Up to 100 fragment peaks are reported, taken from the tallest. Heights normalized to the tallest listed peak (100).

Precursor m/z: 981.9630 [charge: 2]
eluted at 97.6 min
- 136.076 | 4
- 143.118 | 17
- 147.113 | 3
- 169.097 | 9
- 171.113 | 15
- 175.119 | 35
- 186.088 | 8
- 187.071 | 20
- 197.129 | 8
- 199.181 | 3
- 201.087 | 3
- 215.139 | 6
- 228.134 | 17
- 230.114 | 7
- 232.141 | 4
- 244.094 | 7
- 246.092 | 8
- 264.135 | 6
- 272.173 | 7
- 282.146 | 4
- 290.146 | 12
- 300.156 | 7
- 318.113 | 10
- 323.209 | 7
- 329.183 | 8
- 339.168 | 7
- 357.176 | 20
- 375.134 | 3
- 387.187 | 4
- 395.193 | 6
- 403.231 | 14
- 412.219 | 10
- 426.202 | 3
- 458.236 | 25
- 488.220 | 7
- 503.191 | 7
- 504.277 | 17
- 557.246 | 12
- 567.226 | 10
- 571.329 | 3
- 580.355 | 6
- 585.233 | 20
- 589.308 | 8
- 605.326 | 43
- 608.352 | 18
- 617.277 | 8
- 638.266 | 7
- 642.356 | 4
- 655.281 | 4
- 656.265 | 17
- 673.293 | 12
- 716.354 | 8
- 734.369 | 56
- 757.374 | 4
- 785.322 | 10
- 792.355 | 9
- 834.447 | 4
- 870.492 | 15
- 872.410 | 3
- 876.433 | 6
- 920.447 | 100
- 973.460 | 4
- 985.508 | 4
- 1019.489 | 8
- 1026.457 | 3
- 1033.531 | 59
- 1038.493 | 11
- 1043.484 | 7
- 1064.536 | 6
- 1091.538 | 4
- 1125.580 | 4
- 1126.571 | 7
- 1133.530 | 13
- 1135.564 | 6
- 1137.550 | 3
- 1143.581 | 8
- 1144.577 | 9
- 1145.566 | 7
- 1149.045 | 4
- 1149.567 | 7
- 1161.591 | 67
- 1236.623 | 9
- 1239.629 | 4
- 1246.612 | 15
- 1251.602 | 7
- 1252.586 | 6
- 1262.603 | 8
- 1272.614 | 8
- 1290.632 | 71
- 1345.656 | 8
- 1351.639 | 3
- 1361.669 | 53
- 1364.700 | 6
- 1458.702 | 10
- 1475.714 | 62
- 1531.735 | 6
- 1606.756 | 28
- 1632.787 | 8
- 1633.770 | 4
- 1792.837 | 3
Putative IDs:
1) GLGEMNAEQLWETTLDR, 99%
PTMs: none
Precursor mass error: -2.0 ppm
Explained intensity: 68%
Bond coverage: 15 of 16
Observed mass: 1961.911 Da
Matched peaks:
* 920.45 = y7
* 1290.63 = y10
* 1161.59 = y9
* 1475.71 = y12
* 1033.53 = y8
* 734.37 = y6
* 1361.67 = y11
* 605.33 = y5
* 175.12 = y1
* 1606.76 = y13
* 585.23 = b6-NH3
* 187.07 = int GE
* 357.18 = b4
* 228.13 = b3
* 656.27 = b7-NH3
* 143.12 = a2
* 504.28 = y4
* 171.11 = b2
* 403.23 = y3
* 290.15 = y2
* 673.29 = b7
* 318.11 = int GEM
* 1144.58 = y9-H2O+i
* 1143.58 = y9-H2O
* 1272.61 = y10-H2O
* 246.09 = int MN
* 329.18 = a4
* 197.13 = int TL-H2O
* 716.35 = y6-H2O
* 186.09 = int NA
* 1043.48 = b10
* 339.17 = b4-H2O
* 488.22 = b5
* 300.16 = int LGE
* 215.14 = int TL
* 282.15 = int LGE-H2O
* 973.46 = prec-NH3^2
* 655.28 = b7-H2O
* 1026.46 = b10-NH3
* 201.09 = int AE
* 375.13 = int EMN

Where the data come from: organism=Methylocystis hydrogenophila. Sample conditions: strain: SC2; material: cells. Proteolysis was carried out with trypsin. Measured on Q Exactive.